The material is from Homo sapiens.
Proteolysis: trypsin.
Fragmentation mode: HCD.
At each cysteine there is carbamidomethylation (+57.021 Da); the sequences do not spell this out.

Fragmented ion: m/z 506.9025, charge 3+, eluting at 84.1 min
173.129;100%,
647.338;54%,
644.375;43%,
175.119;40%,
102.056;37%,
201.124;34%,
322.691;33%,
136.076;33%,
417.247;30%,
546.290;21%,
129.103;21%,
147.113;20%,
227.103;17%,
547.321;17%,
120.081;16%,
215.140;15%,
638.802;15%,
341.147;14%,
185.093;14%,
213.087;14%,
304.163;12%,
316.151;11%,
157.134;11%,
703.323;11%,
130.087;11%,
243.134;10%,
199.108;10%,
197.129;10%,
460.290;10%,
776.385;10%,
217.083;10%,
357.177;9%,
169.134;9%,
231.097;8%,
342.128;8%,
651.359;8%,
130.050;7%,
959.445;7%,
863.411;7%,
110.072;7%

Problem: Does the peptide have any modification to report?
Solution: No, nothing to report.

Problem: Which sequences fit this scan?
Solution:
- SLDPENSETELER - 99%

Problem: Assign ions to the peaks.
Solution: 173.129 [a2] | 647.338 [y5] | 175.119 [y1] | 102.056 [imm. E] | 201.124 [b2] | 417.247 [y3] | 546.290 [y4] | 227.103 [PE internal] | 215.140 [EL-CO internal] | 341.147 [PEN internal] | 185.093 [DP-CO internal] | 213.087 [DP internal] | 304.163 [y2] | 316.151 [b3] | 243.134 [EL internal] | 199.108 [PE-CO internal] | 776.385 [y6] | 217.083 [SE internal] | 231.097 [ET internal] | 342.128 [DPE internal] | 959.445 [y8-H2O] | 863.411 [y7]

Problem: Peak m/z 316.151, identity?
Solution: Assignment for m/z 316.151: b3, i.e. the first 3 residues (SLD), charge 1+.